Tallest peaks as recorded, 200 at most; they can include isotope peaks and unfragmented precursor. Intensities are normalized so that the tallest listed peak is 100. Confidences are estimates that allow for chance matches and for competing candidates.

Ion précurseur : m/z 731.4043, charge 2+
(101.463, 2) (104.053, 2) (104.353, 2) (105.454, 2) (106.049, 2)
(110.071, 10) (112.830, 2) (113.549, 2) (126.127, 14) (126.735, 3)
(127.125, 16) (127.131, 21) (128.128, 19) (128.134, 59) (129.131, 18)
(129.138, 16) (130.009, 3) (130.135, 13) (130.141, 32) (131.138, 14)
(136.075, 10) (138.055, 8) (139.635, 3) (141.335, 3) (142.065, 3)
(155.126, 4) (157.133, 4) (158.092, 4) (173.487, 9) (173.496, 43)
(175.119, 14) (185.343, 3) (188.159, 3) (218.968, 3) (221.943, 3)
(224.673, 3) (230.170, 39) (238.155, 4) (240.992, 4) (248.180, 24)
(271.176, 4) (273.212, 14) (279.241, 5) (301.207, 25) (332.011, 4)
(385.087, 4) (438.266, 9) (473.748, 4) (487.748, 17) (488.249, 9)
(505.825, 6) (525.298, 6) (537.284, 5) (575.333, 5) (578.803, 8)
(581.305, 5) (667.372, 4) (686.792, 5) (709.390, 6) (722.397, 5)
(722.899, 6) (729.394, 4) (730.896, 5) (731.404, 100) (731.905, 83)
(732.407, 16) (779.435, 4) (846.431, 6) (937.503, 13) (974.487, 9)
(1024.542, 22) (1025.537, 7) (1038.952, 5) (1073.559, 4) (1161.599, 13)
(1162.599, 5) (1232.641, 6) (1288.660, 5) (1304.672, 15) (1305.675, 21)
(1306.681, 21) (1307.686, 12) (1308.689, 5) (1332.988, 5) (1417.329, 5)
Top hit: [+229.1629]-AHSGTYQVTLR [near certain]
Molecular formula: C61[13C]4H105N18[15N]O19
Calculated monoisotopic mass: 1460.7939 Da
Intensity explained: 70%
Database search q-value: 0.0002
Precursor neutral mass: 1460.794 Da
Order not fixed by the main ion series: G4-T5, T9-L10
Labelled peaks: 110.07 imm H, 126.13 tag reporter, 127.13 tag reporter, 127.13 tag reporter, 128.13 tag reporter, 128.13 tag reporter, 129.13 tag reporter, 129.14 tag reporter, 130.14 tag reporter, 130.14 tag reporter, 131.14 tag reporter, 136.08 imm Y, 158.09 y1-17, 175.12 y1, 230.17 tag ion, 271.18 y2-17, 273.21 a1, 301.21 b1, 438.27 b2, 487.75 b7^2, 488.25 b7^2 isotope, 525.30 b3, 537.28 b8^2, 578.80 b9-18^2, 581.31 y10^2, 722.40 p-18^2, 722.90 p-18^2 isotope, 731.40 p^2, 731.91 p^2 isotope, 732.41 p^2 2nd isotope, 779.44 y6, 846.43 b6, 937.50 y8, 974.49 b7, 1024.54 y9, 1025.54 y9 isotope, 1073.56 b8, 1161.60 y10, 1162.60 y10 isotope

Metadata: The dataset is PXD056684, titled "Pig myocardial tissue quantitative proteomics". Biological source: Sus scrofa domesticus. Conditions of this sample: strain: Large White; material: myocardial tissue. Proteins were cut into peptides with trypsin. The mass spectrometer used was Orbitrap Fusion, with HCD as the fragmentation method.